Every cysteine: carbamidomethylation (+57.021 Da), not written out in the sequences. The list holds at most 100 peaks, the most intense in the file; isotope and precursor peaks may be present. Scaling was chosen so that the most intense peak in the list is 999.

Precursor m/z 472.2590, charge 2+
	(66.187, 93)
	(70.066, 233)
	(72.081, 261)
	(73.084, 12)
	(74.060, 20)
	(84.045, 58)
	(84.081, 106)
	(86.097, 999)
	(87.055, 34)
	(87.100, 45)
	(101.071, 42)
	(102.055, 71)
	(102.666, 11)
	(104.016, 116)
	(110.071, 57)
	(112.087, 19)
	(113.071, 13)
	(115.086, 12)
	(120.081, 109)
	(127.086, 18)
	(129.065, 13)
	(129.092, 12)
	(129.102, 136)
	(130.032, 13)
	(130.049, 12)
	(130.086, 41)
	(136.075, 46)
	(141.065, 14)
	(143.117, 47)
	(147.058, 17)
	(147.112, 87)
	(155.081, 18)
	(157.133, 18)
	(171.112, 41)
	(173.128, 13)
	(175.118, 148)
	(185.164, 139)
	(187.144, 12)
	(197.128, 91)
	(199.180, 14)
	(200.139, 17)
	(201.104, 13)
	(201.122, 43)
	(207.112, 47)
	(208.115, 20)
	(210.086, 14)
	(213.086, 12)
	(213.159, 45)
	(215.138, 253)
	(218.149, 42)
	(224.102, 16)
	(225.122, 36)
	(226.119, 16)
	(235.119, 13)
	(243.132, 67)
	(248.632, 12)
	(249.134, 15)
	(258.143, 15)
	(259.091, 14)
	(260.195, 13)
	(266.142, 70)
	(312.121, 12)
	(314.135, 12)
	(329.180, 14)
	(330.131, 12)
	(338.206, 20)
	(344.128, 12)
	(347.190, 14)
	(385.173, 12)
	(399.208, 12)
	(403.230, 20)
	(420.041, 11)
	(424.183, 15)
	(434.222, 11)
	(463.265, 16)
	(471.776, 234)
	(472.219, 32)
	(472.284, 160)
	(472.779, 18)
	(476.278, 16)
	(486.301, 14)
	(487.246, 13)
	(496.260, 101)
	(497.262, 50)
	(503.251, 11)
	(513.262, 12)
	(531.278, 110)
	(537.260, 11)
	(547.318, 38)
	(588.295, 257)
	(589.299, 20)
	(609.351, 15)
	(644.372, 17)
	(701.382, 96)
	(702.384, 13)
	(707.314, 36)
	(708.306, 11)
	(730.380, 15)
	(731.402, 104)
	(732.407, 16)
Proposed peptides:
1. ELLGPSEAK (confident, 99%)
Formula: C41H70N10O15
Calculated monoisotopic mass: 942.5022 Da
Backbone bonds with an ion: 7 of 8
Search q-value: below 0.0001
Source protein: Kinesin-like protein KIF22 (Kif22, Q3V300)
Residues: 387-395
Measured neutral mass: 942.503 Da
Fragment assignments: 147.112 y(1) +K, 218.149 y(2) +A, 347.190 y(3) +E, 434.222 y(4) +S, 531.278 y(5) +P, 266.142 y(5)²⁺, 588.295 y(6) +G, 701.382 y(7) +L, 243.132 b(2) +EL, 129.102 y(1)-H2O, 130.086 y(1)-NH3, 200.139 y(2)-H2O, 201.122 y(2)-NH3, 329.180 y(3)-H2O, 513.262 y(5)-H2O, 225.122 b(2)-H2O, 338.206 b(3)-H2O, 102.055 a(1), 215.138 a(2), 127.086 internal GP-CO, 143.117 internal LG-CO, 155.081 internal GP, 171.112 internal LG, 314.135 internal PSE, 385.173 internal PSEA, 70.066 Imm-P, 84.045 Imm-E-H2O, 84.081 Imm-K-NH3, 86.097 Imm-L/I, 87.100 Imm-L/I isotope, 589.299 y(6) isotope, 702.384 y(7) isotope

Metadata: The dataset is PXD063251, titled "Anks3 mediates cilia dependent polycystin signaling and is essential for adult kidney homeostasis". The sample was obtained from Mus musculus. Conditions of this sample: strain: Pkd1 flox/flox; Pax8rtTA; TetOCre; material: primary kidney cell culture; extract: anti-Anks3 immunoprecipitate, 75 kDa gel band. Protease used: trypsin. Acquisition was done on Q Exactive Plus.